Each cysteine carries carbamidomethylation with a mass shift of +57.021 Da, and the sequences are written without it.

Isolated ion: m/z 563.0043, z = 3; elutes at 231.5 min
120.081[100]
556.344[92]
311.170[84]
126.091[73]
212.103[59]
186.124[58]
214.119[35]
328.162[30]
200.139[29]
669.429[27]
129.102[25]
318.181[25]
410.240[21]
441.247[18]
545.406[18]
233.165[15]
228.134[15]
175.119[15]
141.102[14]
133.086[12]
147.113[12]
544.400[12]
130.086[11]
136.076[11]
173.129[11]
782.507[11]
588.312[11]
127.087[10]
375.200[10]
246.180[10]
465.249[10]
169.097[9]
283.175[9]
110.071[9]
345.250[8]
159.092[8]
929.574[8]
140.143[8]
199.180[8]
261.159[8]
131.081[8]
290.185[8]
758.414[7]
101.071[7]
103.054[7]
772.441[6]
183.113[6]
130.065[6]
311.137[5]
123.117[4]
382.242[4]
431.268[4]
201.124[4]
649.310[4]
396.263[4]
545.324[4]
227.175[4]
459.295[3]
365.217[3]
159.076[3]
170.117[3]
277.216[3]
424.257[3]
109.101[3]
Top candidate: NVNIFK(ac)FIIPNVVK
Certainty: firm, 99%
Runners-up: none in contention
Formula: C82H131N19O19; Monoisotopic mass: 1685.9869 Da; Precursor mass error: +2.5 ppm; Explained intensity: 80%; Cleavages seen: 12 of 13; From protein: L-lactate dehydrogenase A chain (LDHA, P00338); Residues: 113-126; Species: Homo sapiens; Neutral mass: 1685.991 Da; Residues whose order the peaks leave open: N1-V2
Explained peaks: 120.081 (immonium F); 126.091 (immonium K(ac)-NH3); 129.102 (y1-H2O); 130.086 (y1-NH3); 147.113 (y1); 173.129 (y3++); 186.124 (a2); 199.180 (II-CO internal); 200.139 (NI-CO internal); 212.103 (PN internal); 214.119 (b2); 227.175 (II internal); 228.134 (NI internal); 233.165 (IF-CO internal); 246.180 (y2); 261.159 (IF internal); 290.185 (FK(ac)-CO internal); 311.137 (b3-NH3); 311.170 (PNV internal); 318.181 (FK(ac) internal); 328.162 (b3); 345.250 (y3); 375.200 (NIF internal); 410.240 (PNVV internal); 424.257 (IPNV internal); 431.268 (IFK(ac) internal); 441.247 (b4); 459.295 (y4); 465.249 (FK(ac)F internal); 556.344 (y5); 588.312 (b5); 669.429 (y6); 758.414 (b6); 782.507 (y7); 929.574 (y8)

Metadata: Sample: Homo sapiens. Experimental condition: material: primary fibroblasts; treatment: interleukin 1-beta; extract: cytoplasmic fraction; method: Q Exactive, data-dependent, label-free. Cleavage enzyme: trypsin. How were the ions fragmented? By HCD.